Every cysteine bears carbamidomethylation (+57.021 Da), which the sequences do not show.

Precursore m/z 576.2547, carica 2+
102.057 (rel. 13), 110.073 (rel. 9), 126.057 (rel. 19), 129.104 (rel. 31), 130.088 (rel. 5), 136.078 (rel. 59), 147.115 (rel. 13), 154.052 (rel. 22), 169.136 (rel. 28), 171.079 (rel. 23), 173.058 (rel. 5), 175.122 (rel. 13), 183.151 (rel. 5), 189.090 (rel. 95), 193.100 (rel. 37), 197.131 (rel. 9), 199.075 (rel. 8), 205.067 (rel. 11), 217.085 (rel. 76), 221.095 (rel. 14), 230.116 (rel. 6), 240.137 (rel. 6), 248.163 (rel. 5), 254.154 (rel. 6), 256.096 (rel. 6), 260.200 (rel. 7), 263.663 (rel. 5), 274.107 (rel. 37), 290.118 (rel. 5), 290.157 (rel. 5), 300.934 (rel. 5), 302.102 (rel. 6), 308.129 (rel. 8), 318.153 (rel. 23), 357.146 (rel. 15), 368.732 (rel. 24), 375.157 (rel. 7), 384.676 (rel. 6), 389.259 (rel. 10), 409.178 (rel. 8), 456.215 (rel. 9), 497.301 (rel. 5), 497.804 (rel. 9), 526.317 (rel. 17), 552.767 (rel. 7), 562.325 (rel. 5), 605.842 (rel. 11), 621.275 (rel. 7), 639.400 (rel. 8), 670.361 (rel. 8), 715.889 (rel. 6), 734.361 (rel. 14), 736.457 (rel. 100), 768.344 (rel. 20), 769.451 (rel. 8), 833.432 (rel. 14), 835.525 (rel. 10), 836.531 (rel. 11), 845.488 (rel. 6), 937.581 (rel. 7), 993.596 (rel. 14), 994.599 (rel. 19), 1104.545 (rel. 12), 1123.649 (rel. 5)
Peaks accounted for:
ion	m/z
imm Y	136.078
y1	175.122
a2	193.100
b2	221.095
y6^2	384.676
y6	768.344
Hits:
* GYYPSYMDR [85%]
Chemical formula: C52H70N12O16S
Calculated mass: 1150.4753 Da
Error: +16.9 ppm
Bond coverage: 3 of 8
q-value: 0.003
Residues whose order the peaks leave open: G1-Y2, P4-D8

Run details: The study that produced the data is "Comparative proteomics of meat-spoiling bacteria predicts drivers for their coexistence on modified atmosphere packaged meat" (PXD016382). The sample: material: bacterial cells; medium: meat simulation medium; time: exponential growth phase. For digestion, trypsin was used. Spectra were acquired by HCD fragmentation; the instrument was Q Exactive HF-X.